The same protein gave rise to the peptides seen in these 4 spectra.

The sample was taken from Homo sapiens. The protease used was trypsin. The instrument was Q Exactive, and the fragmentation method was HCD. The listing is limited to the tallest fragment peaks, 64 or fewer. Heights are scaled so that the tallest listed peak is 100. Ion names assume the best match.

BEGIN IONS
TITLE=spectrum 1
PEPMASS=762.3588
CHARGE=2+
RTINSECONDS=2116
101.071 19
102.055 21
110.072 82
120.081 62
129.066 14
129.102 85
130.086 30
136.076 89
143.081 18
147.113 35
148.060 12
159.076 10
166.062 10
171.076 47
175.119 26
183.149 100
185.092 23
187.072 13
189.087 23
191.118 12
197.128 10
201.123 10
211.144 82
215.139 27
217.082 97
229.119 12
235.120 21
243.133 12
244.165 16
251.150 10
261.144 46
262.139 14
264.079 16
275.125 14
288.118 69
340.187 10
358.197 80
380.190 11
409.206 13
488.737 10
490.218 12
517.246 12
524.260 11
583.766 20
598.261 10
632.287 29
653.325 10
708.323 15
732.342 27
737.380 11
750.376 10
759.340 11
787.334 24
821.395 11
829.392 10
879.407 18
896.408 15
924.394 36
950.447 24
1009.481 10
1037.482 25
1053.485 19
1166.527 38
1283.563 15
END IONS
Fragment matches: y1 (148.060) | y2 (261.144) | y3 (358.197) | y6 (737.380) | b2 (217.082) | b3 (288.118) | b7 (787.334) | b8 (924.394) | b9 (1037.482) | b10 (1166.527) | b10++ (583.766) | b11++ (632.287) | y2-H2O (243.133) | y3-H2O (340.187) | a2 (189.087) | a7 (759.340) | a9 (1009.481) | internal HLE (380.190) | internal SQHH (490.218) | Q immonium (101.071) | E immonium (102.055) | H immonium (110.072) | F immonium (120.081)
Top hit: TDAFSQHHLEPLE - very strong

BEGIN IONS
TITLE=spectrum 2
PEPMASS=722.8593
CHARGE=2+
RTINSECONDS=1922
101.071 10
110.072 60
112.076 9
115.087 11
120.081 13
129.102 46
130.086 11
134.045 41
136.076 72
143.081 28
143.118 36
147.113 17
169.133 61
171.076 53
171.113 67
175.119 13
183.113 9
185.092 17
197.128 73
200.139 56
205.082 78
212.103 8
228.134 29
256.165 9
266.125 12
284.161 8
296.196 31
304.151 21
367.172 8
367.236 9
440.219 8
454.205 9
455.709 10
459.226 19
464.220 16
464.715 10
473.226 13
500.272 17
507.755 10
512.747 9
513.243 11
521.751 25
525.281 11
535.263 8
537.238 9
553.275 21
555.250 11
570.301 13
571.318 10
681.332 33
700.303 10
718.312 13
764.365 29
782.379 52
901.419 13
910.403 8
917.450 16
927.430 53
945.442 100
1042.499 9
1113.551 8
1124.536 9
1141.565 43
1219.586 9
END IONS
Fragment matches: y1 (134.045) | y2 (205.082) | y3 (304.151) | y5 (500.272) | b2 (228.134) | b5 (553.275) | b6 (681.332) | b7 (782.379) | b8 (945.442) | b8++ (473.226) | b9 (1042.499) | b9++ (521.751) | b10 (1141.565) | b5-H2O (535.263) | b7-H2O (764.365) | b8-H2O (927.430) | b8-H2O++ (464.220) | b8-NH3++ (464.715) | b9-H2O++ (512.747) | b9-NH3++ (513.243) | b10-NH3 (1124.536) | a2 (200.139) | a5 (525.281) | a8 (917.450) | internal VA-CO (143.118) | internal PV-CO (169.133) | internal VA (171.113) | internal PV (197.128) | internal HQ (266.125) | internal PVV (296.196) | internal THQ (367.172) | internal PVVA (367.236) | internal STHQ (454.205) | Q immonium (101.071) | H immonium (110.072) | Y immonium (136.076)
Top hit: NLSTHQTYPVVAD - very strong

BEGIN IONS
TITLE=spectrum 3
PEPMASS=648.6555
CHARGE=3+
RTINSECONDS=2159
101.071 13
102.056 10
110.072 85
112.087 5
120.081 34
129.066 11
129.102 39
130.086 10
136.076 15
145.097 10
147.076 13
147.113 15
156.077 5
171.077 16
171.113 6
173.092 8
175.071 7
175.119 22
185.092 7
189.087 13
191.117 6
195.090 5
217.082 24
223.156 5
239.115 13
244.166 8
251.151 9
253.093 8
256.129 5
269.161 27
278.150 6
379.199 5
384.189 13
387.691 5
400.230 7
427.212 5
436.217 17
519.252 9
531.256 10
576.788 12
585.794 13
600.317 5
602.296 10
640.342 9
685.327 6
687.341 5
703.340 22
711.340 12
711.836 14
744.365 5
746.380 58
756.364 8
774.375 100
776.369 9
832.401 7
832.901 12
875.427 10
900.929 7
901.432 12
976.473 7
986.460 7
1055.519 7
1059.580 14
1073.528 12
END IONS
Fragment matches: y2 (269.161) | y3 (384.189) | y4 (531.256) | y5 (602.296) | y8 (875.427) | y9 (976.473) | y10 (1073.528) | b2 (175.071) | b5 (519.252) | b7 (703.340) | b8 (774.375) | b8++ (387.691) | b9++ (436.217) | b12++ (585.794) | y2-H2O (251.151) | y10-H2O (1055.519) | b7-H2O (685.327) | b8-H2O (756.364) | b9-H2O++ (427.212) | b12-H2O++ (576.788) | a2 (147.076) | a8 (746.380) | internal TA-CO (145.097) | internal ST-H2O (171.077) | internal TA (173.092) | internal PS (185.092) | internal ST (189.087) | internal DH (253.093) | internal PSA (256.129) | H immonium (110.072) | R-NH3 immonium (112.087) | F immonium (120.081)
Top hit: SSTSRPSAPPTTATAFDHL - very strong

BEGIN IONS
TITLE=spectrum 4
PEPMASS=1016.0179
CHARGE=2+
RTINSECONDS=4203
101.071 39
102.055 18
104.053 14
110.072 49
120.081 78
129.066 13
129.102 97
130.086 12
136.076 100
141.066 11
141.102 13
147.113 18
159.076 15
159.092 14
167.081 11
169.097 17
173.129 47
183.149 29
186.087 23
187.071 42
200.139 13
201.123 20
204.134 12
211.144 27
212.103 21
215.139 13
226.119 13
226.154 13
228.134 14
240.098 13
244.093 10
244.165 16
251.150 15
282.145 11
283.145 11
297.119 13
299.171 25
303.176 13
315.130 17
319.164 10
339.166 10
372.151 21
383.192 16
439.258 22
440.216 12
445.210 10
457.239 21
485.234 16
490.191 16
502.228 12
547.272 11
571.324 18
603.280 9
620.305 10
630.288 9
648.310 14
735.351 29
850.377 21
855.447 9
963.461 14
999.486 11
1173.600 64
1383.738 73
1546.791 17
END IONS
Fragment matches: y1 (147.113) | y2 (204.134) | y3 (319.164) | y5 (547.272) | y7 (735.351) | y8 (850.377) | y9 (963.461) | y11 (1173.600) | y14 (1546.791) | b2 (187.071) | b3 (315.130) | b4 (372.151) | b5 (485.234) | y1-H2O (129.102) | y1-NH3 (130.086) | b3-H2O (297.119) | b6-H2O (630.288) | a2 (159.076) | a5 (457.239) | internal QGL (299.171) | internal PLLN(+0.98) (439.258) | Q immonium (101.071) | E immonium (102.055) | Y immonium (136.076)
Top hit: GEQGLYPLPLLN(+0.98)STLDDGK - very strong

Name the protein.
Paired box protein Pax-8 (PAX8, Q06710).

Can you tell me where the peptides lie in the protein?
TDAFSQHHLEPLE (225-237), GEQGLYPLPLLNSTLDDGK (257-275), NLSTHQTYPVVAD (288-300), SSTSRPSAPPTTATAFDHL (432-450).

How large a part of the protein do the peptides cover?
Residue count: 64 covered of 450 total (14%).